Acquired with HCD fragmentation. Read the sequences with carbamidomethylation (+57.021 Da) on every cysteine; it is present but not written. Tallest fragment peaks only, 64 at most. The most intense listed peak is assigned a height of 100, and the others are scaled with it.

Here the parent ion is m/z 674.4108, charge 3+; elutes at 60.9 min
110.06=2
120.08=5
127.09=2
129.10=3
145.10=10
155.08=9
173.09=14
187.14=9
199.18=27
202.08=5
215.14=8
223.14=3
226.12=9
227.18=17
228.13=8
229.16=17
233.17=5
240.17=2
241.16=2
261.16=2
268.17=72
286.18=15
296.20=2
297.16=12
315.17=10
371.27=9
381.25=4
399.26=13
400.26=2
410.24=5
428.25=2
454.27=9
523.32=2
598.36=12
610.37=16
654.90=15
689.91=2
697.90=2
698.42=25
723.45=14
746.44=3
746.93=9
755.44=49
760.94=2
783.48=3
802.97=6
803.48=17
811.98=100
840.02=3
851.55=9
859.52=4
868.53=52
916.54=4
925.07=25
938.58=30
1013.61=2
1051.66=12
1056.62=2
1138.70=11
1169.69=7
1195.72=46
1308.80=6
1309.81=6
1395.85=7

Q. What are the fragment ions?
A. 145.10 (a2), 155.08 (b2-18), 173.09 (b2), 187.14 (TL-28 internal), 199.18 (LI-28 internal), 202.08 (NS internal), 215.14 (TL internal), 226.12 (PQ internal), 227.18 (LI internal), 228.13 (LN internal), 229.16 (y2), 268.17 (b3-18), 286.18 (b3), 297.16 (LNS-18 internal), 315.17 (LNS internal), 371.27 (a4), 381.25 (b4-18), 399.26 (b4), 428.25 (ILNS internal), 454.27 (y4), 598.36 (y11^2), 610.37 (y5), 654.90 (y12^2), 689.91 (y13-17^2), 698.42 (y13^2), 723.45 (y6), 746.44 (y14-18^2), 746.93 (y14-17^2), 755.44 (y14^2), 802.97 (y15-18^2), 803.48 (y15-17^2), 811.98 (y15^2), 851.55 (y7), 859.52 (y16-18^2), 868.53 (y16^2), 925.07 (y17^2), 938.58 (y8), 1051.66 (y9), 1138.70 (y10), 1195.72 (y11), 1308.80 (y12), 1309.81 (y12 13C)

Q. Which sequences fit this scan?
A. ATLILNSIGSLSKLRPQPL (confident)

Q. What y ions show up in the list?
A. y2, y4, y5, y6, y7, y8, y9, y10, y11, y12, y13, y14, y15, y16 and y17.

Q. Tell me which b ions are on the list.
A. b2, b3 and b4.

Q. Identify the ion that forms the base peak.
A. The peak at m/z 811.98 is assigned to y15^2, which represents the last 15 residues (LNSIGSLSKLRPQPL), charge 2+.